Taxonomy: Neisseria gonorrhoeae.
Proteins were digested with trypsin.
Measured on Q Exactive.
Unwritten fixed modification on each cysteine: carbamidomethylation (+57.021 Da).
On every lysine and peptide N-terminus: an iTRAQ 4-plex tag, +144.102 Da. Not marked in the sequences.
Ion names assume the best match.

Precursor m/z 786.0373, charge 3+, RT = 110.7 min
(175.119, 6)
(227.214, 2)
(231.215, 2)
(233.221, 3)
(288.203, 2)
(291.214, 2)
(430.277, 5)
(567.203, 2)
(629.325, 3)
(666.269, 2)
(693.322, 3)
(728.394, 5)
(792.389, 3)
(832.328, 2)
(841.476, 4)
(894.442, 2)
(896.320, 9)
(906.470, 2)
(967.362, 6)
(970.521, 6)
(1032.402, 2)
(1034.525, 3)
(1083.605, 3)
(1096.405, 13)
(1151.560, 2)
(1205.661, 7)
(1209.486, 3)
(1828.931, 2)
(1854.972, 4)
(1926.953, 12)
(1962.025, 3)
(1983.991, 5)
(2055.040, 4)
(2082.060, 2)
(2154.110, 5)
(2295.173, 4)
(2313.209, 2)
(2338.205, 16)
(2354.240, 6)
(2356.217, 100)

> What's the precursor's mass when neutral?
(m/z − 1.00728) × 3 = 2355.090 Da.

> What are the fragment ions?
175.119 -> y1+; 288.203 -> y2+; 693.322 -> y5+; 792.389 -> y6+; 1034.525 -> y8+; 567.203 -> b3+; 666.269 -> b4+; 896.320 -> b6+; 967.362 -> b7+; 1096.405 -> b8+; 1209.486 -> b9+; 629.325 -> y5-CH4SO+; 728.394 -> y6-CH4SO+; 841.476 -> y7-CH4SO+; 970.521 -> y8-CH4SO+; 1083.605 -> y9-CH4SO+; 832.328 -> b6-CH4SO+; 1032.402 -> b8-CH4SO+

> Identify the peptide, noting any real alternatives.
  CDM(+15.99)VDDAELLELVEM(+15.99)EIR - high

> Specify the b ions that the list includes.
b3, b4, b6, b7, b8 and b9.

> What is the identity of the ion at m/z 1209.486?
m/z 1209.486 is labelled b9+, which refers to the first 9 residues (CDMVDDAEL), charge 1+.

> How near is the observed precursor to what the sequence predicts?
The expected m/z is 786.0328, making the error +5.7 ppm.

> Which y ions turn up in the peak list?
y1, y2, y5, y6 and y8.